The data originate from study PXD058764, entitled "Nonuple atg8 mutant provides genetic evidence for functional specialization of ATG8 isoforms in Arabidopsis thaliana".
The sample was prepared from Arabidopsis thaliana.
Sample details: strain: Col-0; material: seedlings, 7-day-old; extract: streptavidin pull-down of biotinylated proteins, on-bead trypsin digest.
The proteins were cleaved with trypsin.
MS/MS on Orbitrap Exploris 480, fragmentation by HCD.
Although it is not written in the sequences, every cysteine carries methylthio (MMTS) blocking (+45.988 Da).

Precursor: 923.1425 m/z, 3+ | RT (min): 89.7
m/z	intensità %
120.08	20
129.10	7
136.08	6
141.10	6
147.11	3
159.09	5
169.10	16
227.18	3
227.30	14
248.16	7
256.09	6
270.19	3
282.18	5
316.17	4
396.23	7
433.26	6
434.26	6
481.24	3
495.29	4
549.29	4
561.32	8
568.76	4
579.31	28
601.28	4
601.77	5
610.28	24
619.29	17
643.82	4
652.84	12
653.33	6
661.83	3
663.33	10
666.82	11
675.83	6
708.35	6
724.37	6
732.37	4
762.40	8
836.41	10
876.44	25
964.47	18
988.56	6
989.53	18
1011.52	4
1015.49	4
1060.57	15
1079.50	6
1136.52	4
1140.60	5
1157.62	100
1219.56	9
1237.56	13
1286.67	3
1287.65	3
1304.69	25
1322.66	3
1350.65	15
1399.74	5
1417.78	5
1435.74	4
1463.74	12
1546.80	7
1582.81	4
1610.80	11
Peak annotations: 147.11 -> y1 +K, 248.16 -> y2 +T, 434.26 -> y4 +SV, 549.29 -> y5 +D, 663.33 -> y6 +N, 762.40 -> y7 +V, 876.44 -> y8 +N, 989.53 -> y9 +I, 1060.57 -> y10 +A, 1157.62 -> y11 +P, 579.31 -> y11++, 1304.69 -> y12 +F, 652.84 -> y12++, 1417.78 -> y13 +L, 270.19 -> b2 +RL, 433.26 -> b3 +Y, 561.32 -> b4 +Q, 708.35 -> b5 +M[Oxidation], 836.41 -> b6 +Q, 964.47 -> b7 +Q, 1079.50 -> b8 +N[Deamidated], 1136.52 -> b9 +G, 568.76 -> b9++, 1237.56 -> b10 +T, 619.29 -> b10++, 1350.65 -> b11 +L, 675.83 -> b11++, 1463.74 -> b12 +L, 732.37 -> b12++, 1610.80 -> b13 +F, 129.10 -> y1-H2O, 1140.60 -> y11-NH3, 1286.67 -> y12-H2O, 1287.65 -> y12-NH3, 1015.49 -> b8-CH4SO, 1219.56 -> b10-H2O, 610.28 -> b10-H2O++, 666.82 -> b11-H2O++, 1399.74 -> b12-CH4SO, 1546.80 -> b13-CH4SO, 1322.66 -> a11, 1435.74 -> a12, 1582.81 -> a13, 141.10 -> internal-PA-CO, 169.10 -> internal-PA, 227.18 -> internal-LL, 282.18 -> internal-PAI, 316.17 -> internal-FPA, 396.23 -> internal-PAIN, 120.08 -> imm(F), 136.08 -> imm(Y)
Peptide: RLYQM[Oxidation]QQN[Deamidated]GTLLFPAINVNDSVTK
Posterior probability: 98%
PTMs: oxidation on M5 and deamidation on N8
Theoretical neutral mass: 2766.4011 Da
Error: +1.7 ppm
Intensity explained: 89%
Measured neutral mass: 2766.406 Da
Order not shown by the fragments: R1-L2, S21-V22